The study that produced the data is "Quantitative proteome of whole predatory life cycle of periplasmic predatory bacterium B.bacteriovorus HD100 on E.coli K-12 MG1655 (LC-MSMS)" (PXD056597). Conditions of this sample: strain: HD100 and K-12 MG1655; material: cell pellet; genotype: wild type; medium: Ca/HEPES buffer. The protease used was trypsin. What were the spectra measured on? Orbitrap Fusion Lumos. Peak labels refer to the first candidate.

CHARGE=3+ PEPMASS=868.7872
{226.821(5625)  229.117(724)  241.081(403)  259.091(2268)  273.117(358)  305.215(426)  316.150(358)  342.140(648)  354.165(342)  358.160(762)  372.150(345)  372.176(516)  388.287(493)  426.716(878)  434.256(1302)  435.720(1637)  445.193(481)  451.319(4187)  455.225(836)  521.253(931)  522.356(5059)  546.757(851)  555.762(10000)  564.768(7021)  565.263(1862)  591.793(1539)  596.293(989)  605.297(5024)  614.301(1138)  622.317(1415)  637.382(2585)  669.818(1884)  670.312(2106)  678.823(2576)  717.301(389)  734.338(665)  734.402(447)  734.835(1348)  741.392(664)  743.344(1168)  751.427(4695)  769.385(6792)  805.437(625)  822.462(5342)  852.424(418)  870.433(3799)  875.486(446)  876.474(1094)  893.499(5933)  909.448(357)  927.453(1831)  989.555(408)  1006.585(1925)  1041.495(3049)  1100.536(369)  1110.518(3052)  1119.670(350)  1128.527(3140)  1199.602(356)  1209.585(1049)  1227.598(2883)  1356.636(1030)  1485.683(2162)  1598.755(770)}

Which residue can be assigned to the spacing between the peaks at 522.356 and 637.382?
Spacing 115.026 -> aspartate (D), residue mass 115.027.

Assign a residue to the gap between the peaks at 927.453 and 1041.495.
The gap equals 114.042 and corresponds to asparagine (N), which has a residue mass of 114.043.

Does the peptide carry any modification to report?
Yes. Modification entry: a TMTpro tag on the N-terminus and a TMTpro tag on K19.

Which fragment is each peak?
229.117: internal-VE; 241.081: internal-EE-H2O; 259.091: internal-EE; 273.117: internal-TGN; 305.215: intact tag; 316.150: internal-SVE; 354.165: internal-EEL-H2O; 358.160: internal-VEE; 372.150: internal-AAND; 372.176: internal-EEL; 434.256: b1; 445.193: internal-SVEE; 451.319: y1; 522.356: y2; 622.317: b3; 637.382: y3; 734.402: y4-NH3; 741.392: a4; 751.427: y4; 769.385: b4; 805.437: y5-NH3; 822.462: y5; 852.424: b5-H2O; 870.433: b5; 875.486: y6-H2O; 876.474: y6-NH3; 893.499: y6; 909.448: b6-H2O; 927.453: b6; 989.555: y7-NH3; 1006.585: y7; 1041.495: b7; 1100.536: a8; 1110.518: b8-H2O; 1119.670: y8; 1128.527: b8; 1199.602: a9; 1209.585: b9-H2O; 1227.598: b9; 1356.636: b10; 1485.683: b11; 1598.755: b12

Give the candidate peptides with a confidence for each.
[+304.2071]-EMGFTGNSVEELIAANDAK[+304.2071]
Estimated probability: 99%

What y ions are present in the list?
y1, y2, y3, y4, y5, y6, y7 and y8.